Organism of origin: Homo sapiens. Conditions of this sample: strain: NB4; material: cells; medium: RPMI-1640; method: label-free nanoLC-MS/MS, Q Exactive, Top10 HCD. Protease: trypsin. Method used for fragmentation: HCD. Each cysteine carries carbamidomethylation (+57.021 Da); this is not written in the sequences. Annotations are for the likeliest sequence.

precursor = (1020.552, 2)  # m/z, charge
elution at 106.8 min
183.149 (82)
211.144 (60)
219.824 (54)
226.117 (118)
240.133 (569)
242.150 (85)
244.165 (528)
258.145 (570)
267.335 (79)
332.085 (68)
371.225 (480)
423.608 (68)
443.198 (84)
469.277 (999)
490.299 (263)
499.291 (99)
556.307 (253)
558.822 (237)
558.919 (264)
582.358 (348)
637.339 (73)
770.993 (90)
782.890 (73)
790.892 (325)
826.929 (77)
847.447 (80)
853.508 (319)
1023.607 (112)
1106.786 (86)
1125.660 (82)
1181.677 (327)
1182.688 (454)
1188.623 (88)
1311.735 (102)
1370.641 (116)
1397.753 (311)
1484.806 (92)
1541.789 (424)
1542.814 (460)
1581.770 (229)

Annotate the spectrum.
[(244.17, "y2"), (469.28, "y4"), (582.36, "y5"), (853.51, "y8"), (1023.61, "y10"), (1181.68, "y12"), (1397.75, "y14"), (1484.81, "y15"), (1541.79, "y16"), (258.15, "b2"), (371.23, "b3"), (499.29, "b4"), (556.31, "b5"), (826.93, "y17-NH3^2+"), (240.13, "b2-H2O"), (183.15, "internal LP-CO"), (211.14, "internal LP"), (226.12, "internal PQ"), (242.15, "internal LQ"), (1182.69, "y12 iso1")]

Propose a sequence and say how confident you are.
[+43.0058]-TILQGSSEGTGLSALLPQPK (confidence 0.99)